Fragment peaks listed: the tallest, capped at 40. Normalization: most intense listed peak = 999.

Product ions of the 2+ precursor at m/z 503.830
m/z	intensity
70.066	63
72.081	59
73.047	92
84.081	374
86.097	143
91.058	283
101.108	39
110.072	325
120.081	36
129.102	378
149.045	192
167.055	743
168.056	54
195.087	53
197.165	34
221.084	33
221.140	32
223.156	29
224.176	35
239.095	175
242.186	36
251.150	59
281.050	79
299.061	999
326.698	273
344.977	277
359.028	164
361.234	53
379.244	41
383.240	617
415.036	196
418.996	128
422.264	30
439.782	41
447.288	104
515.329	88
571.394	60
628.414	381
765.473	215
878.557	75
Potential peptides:
#1 KLHGGILRI, probability 0.99
Modifications: none
Intensity explained: 34%
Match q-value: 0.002
Protein: Prolyl hydroxylase EGLN3 (EGLN3, Q9H6Z9)
Protein positions: 159-167
Protein's organism: Homo sapiens
Observed mass: 1005.645 Da
Annotated peaks:
70.066	63	?
72.081	59	?
73.047	92	?
84.081	374	K-NH3 immonium
86.097	143	L/I immonium
91.058	283	?
101.108	39	a1
110.072	325	H immonium
120.081	36	?
129.102	378	?
149.045	192	?
167.055	743	?
168.056	54	?
195.087	53	?
197.165	34	?
221.084	33	?
221.140	32	?
223.156	29	?
224.176	35	b2-H2O
239.095	175	?
242.186	36	b2
251.150	59	?
281.050	79	?
299.061	999	?
326.698	273	?
344.977	277	?
359.028	164	?
361.234	53	b3-H2O
379.244	41	b3
383.240	617	y7^2
415.036	196	?
418.996	128	?
422.264	30	?
439.782	41	y8^2
447.288	104	?
515.329	88	?
571.394	60	y5
628.414	381	y6
765.473	215	y7
878.557	75	y8

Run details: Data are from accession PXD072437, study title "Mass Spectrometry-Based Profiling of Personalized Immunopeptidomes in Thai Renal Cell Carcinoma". Sample: Homo sapiens. Keep in mind that nobody digested this sample with a protease before measuring it. Spectrometer: Q Exactive HF.